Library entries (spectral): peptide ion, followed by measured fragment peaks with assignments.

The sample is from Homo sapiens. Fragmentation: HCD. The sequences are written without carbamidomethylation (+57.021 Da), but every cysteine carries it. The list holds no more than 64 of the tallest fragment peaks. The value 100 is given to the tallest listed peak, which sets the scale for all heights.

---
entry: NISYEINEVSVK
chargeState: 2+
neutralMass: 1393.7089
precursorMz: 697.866
mz_values: [129.103, 130.087, 136.077, 138.092, 141.103, 147.114, 155.119, 175.120, 183.114, 197.130, 199.182, 200.141, 211.109, 223.109, 226.083, 227.177, 228.136, 238.120, 244.094, 246.183, 251.104, 256.131, 265.120, 279.147, 280.131, 281.115, 293.115, 297.158, 298.138, 315.169, 325.153, 333.216, 339.169, 343.164, 346.178, 357.179, 362.138, 380.148, 406.201, 412.185, 432.285, 468.211, 475.223, 486.223, 503.218, 525.271, 561.328, 590.253, 654.316, 661.322, 675.373, 703.340, 718.310, 736.315, 788.456, 817.382, 818.377, 878.479, 899.492, 904.424, 905.406, 917.501, 1080.564, 1167.597]
intensity_values: [4.7, 4.9, 8.5, 3.1, 14.6, 6.9, 20.2, 2.1, 21.3, 2.0, 5.7, 100.0, 18.1, 12.0, 2.9, 2.1, 30.0, 2.1, 6.4, 3.2, 5.2, 4.1, 2.3, 1.8, 6.7, 1.8, 3.5, 15.7, 4.3, 5.8, 2.0, 13.8, 1.9, 5.6, 1.9, 4.8, 1.8, 4.1, 1.6, 2.7, 10.8, 2.2, 1.9, 1.8, 1.8, 1.9, 3.6, 2.0, 2.5, 1.7, 13.3, 1.7, 3.7, 2.2, 14.2, 1.6, 1.7, 1.7, 2.2, 3.0, 1.6, 13.1, 10.8, 30.5]
ion: ["y1-H2O", "y1-NH3", "imm. Y", null, null, "y1", null, null, null, null, null, "a2", "b2-NH3", "internal-SY-CO", "internal-NE-H2O", null, "b2", null, "internal-NE", "y2", "internal-SY", null, "internal-YE-CO", null, null, null, "internal-YE", "b3-H2O", null, "b3", "internal-NEV-H2O", "y3", "internal-EIN-H2O", "internal-NEV", null, "internal-EIN", "internal-SYE-H2O", "internal-SYE", "internal-YEI", null, "y4", null, null, "internal-EINE", null, null, "y5", "b5-NH3", null, null, "y6", "b6-NH3", null, null, "y7", "b7-NH3", null, null, "y8-H2O", null, null, "y8", "y9", "y10"]
Certainty: 0.99

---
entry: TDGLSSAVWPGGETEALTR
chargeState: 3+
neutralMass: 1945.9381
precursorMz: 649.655
mz_values: [120.081, 129.103, 130.065, 132.081, 155.082, 159.092, 175.119, 185.111, 187.087, 189.087, 200.140, 201.124, 209.104, 212.103, 213.106, 217.082, 241.101, 272.172, 274.103, 276.167, 341.146, 341.183, 345.177, 359.193, 388.169, 389.252, 447.257, 460.289, 476.136, 501.258, 504.132, 506.757, 513.234, 515.763, 531.253, 574.338, 589.334, 596.269, 600.283, 608.802, 614.279, 632.282, 690.380, 695.341, 700.374, 703.361, 708.356, 709.352, 713.350, 731.358, 799.445, 819.422, 873.424, 876.444, 912.528, 915.455, 917.445, 933.465, 1012.496, 1030.519, 1059.597, 1069.503, 1202.638, 1216.595]
intensity_values: [7.3, 7.6, 7.8, 5.5, 7.6, 74.1, 13.5, 6.8, 11.3, 6.8, 9.3, 4.5, 5.6, 4.9, 5.9, 9.0, 16.0, 6.3, 11.9, 8.4, 9.9, 4.7, 4.6, 6.1, 26.4, 8.5, 4.7, 17.3, 27.3, 6.9, 15.9, 11.0, 4.6, 97.9, 6.1, 6.7, 14.4, 8.3, 5.3, 16.6, 13.9, 8.2, 28.6, 5.2, 17.5, 4.5, 9.6, 16.2, 12.9, 11.0, 30.7, 6.1, 5.9, 24.6, 12.8, 5.1, 5.3, 57.0, 7.5, 100.0, 9.3, 8.6, 5.6, 6.0]
ion: [null, null, null, null, "internal-PG", "imm. W", "y1", null, null, "a2", null, "internal-LS", null, "internal-PGG", null, "b2", null, null, "b3", "y2", "internal-PGGE", null, "internal-GLSS", "internal-LSSA", null, "y3", null, "y4", null, null, null, "y10-H2O^2", null, "y10^2", null, null, "y5", null, "y11-NH3^2", "y11^2", "b7-H2O", null, "y6", null, null, "a8", null, null, "b8-H2O", "b8", null, "y7", null, "y8", null, "y9-H2O", "b9", "y9", null, "y10", null, null, null, "y11"]
Certainty: 0.99